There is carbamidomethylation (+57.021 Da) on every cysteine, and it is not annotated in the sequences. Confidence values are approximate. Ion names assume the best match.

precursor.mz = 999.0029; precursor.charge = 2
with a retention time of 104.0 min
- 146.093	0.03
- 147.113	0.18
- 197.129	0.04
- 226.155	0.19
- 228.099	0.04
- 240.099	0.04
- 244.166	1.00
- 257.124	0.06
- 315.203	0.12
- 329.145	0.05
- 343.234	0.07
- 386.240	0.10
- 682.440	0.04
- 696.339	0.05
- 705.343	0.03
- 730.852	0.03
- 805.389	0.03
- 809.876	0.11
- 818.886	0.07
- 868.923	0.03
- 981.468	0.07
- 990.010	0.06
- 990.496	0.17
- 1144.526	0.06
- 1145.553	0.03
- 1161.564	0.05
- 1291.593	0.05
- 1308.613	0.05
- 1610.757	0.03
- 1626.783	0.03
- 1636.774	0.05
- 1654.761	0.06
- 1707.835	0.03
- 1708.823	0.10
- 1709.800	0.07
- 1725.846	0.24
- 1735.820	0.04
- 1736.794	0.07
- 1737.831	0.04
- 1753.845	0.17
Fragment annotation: [(147.113, "y1+"), (197.129, "int. VP"), (226.155, "y2-H2O+"), (240.099, "b2-NH3+"), (244.166, "y2+"), (257.124, "b2+"), (343.234, "y3+"), (696.339, "b11-H2O++"), (705.343, "b11++"), (818.886, "b14-H2O++"), (868.923, "b15-NH3++"), (981.468, "b8-NH3+"), (990.010, "precursor-H2O++"), (990.496, "precursor-NH3++"), (1144.526, "b9-NH3+"), (1161.564, "b9+"), (1291.593, "b10-NH3+"), (1308.613, "b10+"), (1626.783, "a14+"), (1636.774, "b14-H2O+"), (1654.761, "b14+"), (1725.846, "a15+"), (1735.820, "b15-H2O+"), (1736.794, "b15-NH3+"), (1753.845, "b15+")]
Match: QQVEDRLEYFTSGTVPK
Confidence: strong
Formula: C88H137N23O30; Backbone bonds with an ion: 7 of 16; Taxon: Caenorhabditis elegans; Observed mass: 1995.991 Da; Order not shown by the fragments: V3-Y9, S12-T14

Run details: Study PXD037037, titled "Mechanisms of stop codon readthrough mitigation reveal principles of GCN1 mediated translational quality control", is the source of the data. The study's record names Caenorhabditis elegans and Homo sapiens. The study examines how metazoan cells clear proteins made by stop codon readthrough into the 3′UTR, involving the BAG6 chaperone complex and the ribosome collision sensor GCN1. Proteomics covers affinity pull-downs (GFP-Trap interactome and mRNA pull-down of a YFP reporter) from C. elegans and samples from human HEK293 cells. The sample was digested using trypsin. Note that the data were acquired on Q Exactive HF with HCD fragmentation.